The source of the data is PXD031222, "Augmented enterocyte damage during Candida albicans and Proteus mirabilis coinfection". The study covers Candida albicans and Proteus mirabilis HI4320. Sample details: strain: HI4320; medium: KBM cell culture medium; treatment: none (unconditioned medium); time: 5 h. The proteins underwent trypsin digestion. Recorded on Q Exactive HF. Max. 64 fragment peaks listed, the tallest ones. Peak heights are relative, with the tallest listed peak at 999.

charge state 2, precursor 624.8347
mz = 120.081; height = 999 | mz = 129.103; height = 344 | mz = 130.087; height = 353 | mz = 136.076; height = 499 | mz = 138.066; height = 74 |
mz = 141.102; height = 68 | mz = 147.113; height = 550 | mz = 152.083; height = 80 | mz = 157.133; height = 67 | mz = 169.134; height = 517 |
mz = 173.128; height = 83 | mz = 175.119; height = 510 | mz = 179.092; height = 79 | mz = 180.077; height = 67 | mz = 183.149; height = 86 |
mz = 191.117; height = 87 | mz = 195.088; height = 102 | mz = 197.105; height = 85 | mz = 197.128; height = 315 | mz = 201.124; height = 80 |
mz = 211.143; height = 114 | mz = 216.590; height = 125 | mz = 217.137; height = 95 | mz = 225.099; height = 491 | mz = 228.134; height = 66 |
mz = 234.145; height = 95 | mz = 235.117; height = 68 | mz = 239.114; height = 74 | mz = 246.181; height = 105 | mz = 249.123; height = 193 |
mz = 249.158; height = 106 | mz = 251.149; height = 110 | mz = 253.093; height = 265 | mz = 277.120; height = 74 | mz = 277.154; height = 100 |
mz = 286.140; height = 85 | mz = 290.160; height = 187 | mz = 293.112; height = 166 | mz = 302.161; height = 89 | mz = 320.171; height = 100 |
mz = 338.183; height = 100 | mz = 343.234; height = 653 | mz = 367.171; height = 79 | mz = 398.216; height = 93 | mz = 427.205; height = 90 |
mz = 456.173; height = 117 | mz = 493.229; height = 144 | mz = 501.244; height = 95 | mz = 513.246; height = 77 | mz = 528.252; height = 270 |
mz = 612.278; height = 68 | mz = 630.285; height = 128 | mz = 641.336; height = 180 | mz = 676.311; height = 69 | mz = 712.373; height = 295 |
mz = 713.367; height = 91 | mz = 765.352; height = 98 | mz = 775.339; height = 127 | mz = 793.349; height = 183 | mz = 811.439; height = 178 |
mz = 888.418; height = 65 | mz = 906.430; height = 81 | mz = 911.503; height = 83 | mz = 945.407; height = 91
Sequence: HSIYEYLPVK
Match probability: 0.99
Mods: none
Monoisotopic mass: 1247.6550 Da
Share of listed intensity explained: 39%
Bonds covered: 8 of 9
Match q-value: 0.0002
Precursor neutral mass: 1247.655 Da
Stretches of unproven order: H1-S2
Peak identities: y3 at 343.23, y1 at 147.11, imm(Y) at 136.08, b2 at 225.10, y1-17 at 130.09, y1-18 at 129.10, b6 at 793.35, SIYE internal at 493.23, b5 at 630.29, b6-18 at 775.34, YEY internal at 456.17, y2 at 246.18, b3-18 at 320.17, b3 at 338.18, a6 at 765.35, b4 at 501.24, a2 at 197.11, b7 at 906.43, b5-18 at 612.28, b7-18 at 888.42